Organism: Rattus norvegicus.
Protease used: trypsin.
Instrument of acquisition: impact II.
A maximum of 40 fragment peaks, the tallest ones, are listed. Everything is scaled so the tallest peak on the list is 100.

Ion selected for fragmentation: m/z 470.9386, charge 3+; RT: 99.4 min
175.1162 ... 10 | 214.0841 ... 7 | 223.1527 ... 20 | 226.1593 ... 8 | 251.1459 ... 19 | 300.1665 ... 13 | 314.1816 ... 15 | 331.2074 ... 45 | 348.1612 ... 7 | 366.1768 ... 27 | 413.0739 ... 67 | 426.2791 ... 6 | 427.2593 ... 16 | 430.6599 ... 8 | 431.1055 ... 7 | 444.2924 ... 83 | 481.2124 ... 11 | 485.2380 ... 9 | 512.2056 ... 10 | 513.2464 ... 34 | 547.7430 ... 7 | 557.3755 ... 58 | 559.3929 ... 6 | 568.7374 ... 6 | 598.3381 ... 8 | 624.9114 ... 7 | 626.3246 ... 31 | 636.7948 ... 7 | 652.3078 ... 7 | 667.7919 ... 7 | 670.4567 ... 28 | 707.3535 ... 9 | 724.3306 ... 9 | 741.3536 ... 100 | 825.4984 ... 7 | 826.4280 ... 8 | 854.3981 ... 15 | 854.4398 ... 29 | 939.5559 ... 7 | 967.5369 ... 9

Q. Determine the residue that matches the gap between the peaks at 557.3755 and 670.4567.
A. The spacing comes out at 113.0812. That corresponds to leucine or isoleucine (L/I), residue mass 113.0841.

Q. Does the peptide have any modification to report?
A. Modifications to report: none.

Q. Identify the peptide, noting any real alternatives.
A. HLDFLDILLGVR
Conf.: 99%

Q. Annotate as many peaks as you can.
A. 741.3536 -> b6, 444.2924 -> y4, 557.3755 -> y5, 331.2074 -> y3, 513.2464 -> b4, 626.3246 -> b5, 854.4398 -> b7, 670.4567 -> y6, 366.1768 -> b3, 223.1527 -> a2, 251.1459 -> b2, 427.2593 -> y4-NH3, 314.1816 -> y3-NH3, 175.1162 -> y1, 967.5369 -> b8, 348.1612 -> b3-H2O, 426.2791 -> y4-H2O

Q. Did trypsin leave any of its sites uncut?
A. It has none.

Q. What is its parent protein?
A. Cytochrome P450 4B1 (Cyp4b1, P15129), residues 282 to 293.